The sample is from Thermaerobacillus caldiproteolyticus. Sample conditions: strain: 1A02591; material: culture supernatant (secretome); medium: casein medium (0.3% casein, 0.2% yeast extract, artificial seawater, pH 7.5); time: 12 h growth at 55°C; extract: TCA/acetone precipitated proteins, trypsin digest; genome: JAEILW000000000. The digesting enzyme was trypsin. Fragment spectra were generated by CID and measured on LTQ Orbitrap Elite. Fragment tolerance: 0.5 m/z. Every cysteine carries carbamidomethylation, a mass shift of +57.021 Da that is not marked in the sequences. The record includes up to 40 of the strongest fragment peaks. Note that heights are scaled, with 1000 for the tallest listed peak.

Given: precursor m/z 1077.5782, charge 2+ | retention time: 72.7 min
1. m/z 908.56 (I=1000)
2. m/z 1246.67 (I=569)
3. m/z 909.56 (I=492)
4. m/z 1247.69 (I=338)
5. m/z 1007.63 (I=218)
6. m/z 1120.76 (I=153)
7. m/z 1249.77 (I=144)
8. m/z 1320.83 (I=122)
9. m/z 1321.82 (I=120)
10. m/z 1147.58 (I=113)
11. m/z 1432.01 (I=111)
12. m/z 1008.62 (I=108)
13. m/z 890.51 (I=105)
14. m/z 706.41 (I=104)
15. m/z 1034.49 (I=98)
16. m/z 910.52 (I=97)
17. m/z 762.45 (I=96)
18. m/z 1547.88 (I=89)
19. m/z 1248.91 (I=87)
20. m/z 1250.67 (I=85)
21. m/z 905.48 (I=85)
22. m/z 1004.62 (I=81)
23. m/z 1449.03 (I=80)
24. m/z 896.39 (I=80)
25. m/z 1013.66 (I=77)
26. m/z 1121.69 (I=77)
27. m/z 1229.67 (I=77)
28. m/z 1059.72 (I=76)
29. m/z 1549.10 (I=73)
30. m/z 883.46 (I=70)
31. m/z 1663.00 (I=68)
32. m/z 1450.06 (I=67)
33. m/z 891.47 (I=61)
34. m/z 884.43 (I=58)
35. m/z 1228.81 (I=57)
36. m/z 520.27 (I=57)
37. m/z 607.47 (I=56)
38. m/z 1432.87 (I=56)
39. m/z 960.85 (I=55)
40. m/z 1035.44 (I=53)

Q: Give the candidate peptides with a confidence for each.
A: AYEKDVQAELVPVSHVIEK, probability 99%

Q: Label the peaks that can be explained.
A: b6 706.41 | b16^2 883.46 | y8-18 890.51 | y16^2 896.39 | b8 905.48 | y8 908.56 | y8 iso1 909.56 | y17^2 960.85 | b18^2 1004.62 | y9 1007.63 | y9 iso1 1008.62 | b9 1034.49 | b9 iso1 1035.44 | y10 1120.76 | y10 iso1 1121.69 | b10 1147.58 | b11-18 1228.81 | b11-17 1229.67 | b11 1246.67 | b11 iso1 1247.69 | y11 1249.77 | y11 iso1 1250.67 | y12 1320.83 | y12 iso1 1321.82 | y13 1449.03 | y13 iso1 1450.06 | y14 1547.88 | y15 1663.00